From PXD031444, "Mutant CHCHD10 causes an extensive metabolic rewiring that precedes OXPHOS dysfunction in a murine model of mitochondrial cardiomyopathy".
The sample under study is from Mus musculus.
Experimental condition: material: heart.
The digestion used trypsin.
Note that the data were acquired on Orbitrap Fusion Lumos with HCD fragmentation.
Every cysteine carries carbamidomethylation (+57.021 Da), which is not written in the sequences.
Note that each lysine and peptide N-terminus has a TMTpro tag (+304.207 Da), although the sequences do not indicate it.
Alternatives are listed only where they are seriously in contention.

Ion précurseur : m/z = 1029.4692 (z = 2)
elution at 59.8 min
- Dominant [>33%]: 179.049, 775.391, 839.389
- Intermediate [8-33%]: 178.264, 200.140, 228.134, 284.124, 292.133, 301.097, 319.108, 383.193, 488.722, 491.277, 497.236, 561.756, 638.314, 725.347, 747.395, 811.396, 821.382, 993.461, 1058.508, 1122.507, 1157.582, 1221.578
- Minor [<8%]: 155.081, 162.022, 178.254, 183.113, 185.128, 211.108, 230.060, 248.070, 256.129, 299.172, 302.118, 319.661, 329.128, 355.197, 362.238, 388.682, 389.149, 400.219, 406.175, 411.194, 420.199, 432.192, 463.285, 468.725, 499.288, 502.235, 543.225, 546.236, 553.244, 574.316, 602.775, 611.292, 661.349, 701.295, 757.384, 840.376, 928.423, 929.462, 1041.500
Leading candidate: GEM[Oxidation]SNPGEVCSALNLC
Probability: 0.98
Also possible: none
Mods: oxidation on M3; Elemental formula: C76[13C]7H137N21[15N]2O31S3; Calculated mass: 2056.9189 Da; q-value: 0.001; From protein: Prosaposin (Psap, Q61207); Protein positions: 123-138; Peptide ends: one end was not made by the enzyme
Explained peaks:
839.389 → b_5
775.391 → b_5-CH4SO
179.049 → y_1
284.124 → int PGE
1122.507 → b_8
292.133 → y_2
1058.508 → b_8-CH4SO
228.134 → int LN
200.140 → int LN-CO
1221.578 → b_9
319.108 → int CSA
491.277 → b_2
383.193 → int PGEV
638.314 → b_3
725.347 → b_4
301.097 → int CSA-H2O
993.461 → b_7
821.382 → b_5-H2O
1157.582 → b_9-CH4SO
811.396 → a_5
389.149 → y_3-NH3
929.462 → b_7-CH4SO
574.316 → b_3-CH4SO
248.070 → int CS
155.081 → int PG
543.225 → int PGEVC
299.172 → int ALN
661.349 → b_4-CH4SO
432.192 → int CSAL
362.238 → b_1
502.235 → y_4-NH3
230.060 → int CS-H2O
406.175 → y_3
185.128 → int AL
463.285 → a_2